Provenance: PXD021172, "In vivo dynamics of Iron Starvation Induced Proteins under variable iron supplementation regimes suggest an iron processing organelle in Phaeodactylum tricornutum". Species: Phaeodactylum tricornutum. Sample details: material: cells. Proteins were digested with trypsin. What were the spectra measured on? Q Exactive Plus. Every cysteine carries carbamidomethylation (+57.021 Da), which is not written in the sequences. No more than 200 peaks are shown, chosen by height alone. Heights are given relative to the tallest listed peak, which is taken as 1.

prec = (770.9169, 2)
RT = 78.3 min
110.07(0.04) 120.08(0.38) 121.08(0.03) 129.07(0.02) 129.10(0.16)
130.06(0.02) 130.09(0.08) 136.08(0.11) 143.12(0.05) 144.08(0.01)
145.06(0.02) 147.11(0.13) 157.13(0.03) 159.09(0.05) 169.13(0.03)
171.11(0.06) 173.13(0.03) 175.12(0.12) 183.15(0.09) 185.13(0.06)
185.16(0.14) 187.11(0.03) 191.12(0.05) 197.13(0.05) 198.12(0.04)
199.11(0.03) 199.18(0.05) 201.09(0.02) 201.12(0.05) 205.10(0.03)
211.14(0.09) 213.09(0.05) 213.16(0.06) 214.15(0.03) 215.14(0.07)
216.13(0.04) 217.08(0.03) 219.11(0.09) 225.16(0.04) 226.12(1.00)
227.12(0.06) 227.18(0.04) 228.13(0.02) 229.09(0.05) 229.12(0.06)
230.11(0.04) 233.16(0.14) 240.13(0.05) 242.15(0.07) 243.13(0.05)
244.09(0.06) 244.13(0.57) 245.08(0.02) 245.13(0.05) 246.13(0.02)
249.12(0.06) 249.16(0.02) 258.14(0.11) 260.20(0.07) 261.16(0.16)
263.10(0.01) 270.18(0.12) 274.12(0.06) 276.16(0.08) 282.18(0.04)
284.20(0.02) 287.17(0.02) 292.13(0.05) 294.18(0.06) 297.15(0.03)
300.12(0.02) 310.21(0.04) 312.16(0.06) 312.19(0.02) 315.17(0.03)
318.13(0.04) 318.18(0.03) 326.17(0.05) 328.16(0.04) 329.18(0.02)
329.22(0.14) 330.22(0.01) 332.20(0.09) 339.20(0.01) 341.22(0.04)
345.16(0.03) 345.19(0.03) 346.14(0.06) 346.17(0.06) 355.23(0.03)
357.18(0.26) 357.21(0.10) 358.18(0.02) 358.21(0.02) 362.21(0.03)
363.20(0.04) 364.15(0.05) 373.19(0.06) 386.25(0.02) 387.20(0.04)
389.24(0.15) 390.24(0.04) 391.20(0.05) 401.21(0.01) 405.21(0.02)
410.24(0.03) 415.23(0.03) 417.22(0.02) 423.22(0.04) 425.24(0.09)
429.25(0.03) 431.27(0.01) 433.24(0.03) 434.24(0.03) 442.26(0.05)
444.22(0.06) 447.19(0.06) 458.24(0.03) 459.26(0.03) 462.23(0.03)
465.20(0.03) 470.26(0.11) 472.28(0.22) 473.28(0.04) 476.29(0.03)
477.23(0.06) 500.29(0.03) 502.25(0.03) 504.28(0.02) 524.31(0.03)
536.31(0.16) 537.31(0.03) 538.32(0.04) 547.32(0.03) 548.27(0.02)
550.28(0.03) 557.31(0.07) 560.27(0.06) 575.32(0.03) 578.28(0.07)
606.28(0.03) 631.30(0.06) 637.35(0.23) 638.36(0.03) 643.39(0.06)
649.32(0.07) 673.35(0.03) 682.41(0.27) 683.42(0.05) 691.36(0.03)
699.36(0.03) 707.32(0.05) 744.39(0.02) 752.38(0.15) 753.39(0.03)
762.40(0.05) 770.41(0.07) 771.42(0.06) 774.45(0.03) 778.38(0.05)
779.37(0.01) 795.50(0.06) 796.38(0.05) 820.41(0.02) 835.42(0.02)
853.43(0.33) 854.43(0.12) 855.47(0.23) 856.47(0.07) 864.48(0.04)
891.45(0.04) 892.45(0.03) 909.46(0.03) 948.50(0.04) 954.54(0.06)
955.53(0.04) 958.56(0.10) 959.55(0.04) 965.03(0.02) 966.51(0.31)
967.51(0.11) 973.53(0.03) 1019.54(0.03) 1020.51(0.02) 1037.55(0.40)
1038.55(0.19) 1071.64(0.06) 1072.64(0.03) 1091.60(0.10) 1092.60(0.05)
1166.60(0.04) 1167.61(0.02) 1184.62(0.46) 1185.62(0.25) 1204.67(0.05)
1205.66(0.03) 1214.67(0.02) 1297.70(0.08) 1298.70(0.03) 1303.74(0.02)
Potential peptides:
1) GSVIFALTDTFLEK 0.99
Modified residues: none | Chemical formula: C72H113N15O22 | Share of listed intensity explained: 55% | Backbone bonds with an ion: 12 of 13 | Source protein: Prolyl endopeptidase (PTTT1_LOCUS8870, A0A8J9S1I5) | Location: 387-400 | Species: Phaeodactylum tricornutum | Neutral mass: 1539.819 Da | Stretches of unproven order: G1-S2
Ions assigned: imm(F) = 120.08 | imm(F) iso1 = 121.08 | y1-H2O = 129.10 | y1-NH3 = 130.09 | b2 = 145.06 | y1 = 147.11 | int AL-CO = 157.13 | int AL = 185.13 | int VI-CO = 185.16 | int SV = 187.11 | int FA-CO = 191.12 | int LT-H2O = 197.13 | int VI = 213.16 | int LT = 215.14 | a3 = 216.13 | int TD = 217.08 | int FA = 219.11 | b3-H2O = 226.12 | b3-H2O iso1 = 227.12 | int IF-CO = 233.16 | int LE = 243.13 | b3 = 244.13 | b3 iso1 = 245.13 | int TF = 249.12 | y2-H2O = 258.14 | int IF = 261.16 | y2 = 276.16 | int TDT-H2O = 300.12 | int TDT = 318.13 | a4 = 329.22 | a4 iso1 = 330.22 | int IFA = 332.20 | b4-H2O = 339.20 | int DTF-H2O = 346.14 | b4 = 357.21 | int TFL = 362.21 | int DTF = 364.15 | y3 = 389.24 | y3 iso1 = 390.24 | int FALT = 433.24 | int TDTF = 465.20 | a5 = 476.29 | int DTFL = 477.23 | b5 = 504.28 | y4 = 536.31 | a6 = 547.32 | b6-H2O = 557.31 | b6 = 575.32 | y5 = 637.35 | y5 iso1 = 638.36 | y6 = 752.38 | y6 iso1 = 753.39 | precursor-NH3^2 = 762.40 | y7-H2O = 835.42 | y7 = 853.43 | y7 iso1 = 854.43 | y8-H2O = 948.50 | y8 = 966.51 | y8 iso1 = 967.51 | y9-H2O = 1019.54 | y9 = 1037.55 | y9 iso1 = 1038.55 | y10-H2O = 1166.60 | y10-H2O iso1 = 1167.61 | y10 = 1184.62 | y10 iso1 = 1185.62 | y11 = 1297.70 | y11 iso1 = 1298.70
Likely also present: LDQLIYIPLPDLK/2 at m/z 770.95, with b2 = 229.12 | y2 = 260.20 | b3 = 357.18 | b4 = 470.26 | y4 = 472.28 | y6 = 682.41 | y7 = 795.50 | y8 = 958.56 | y9 = 1071.64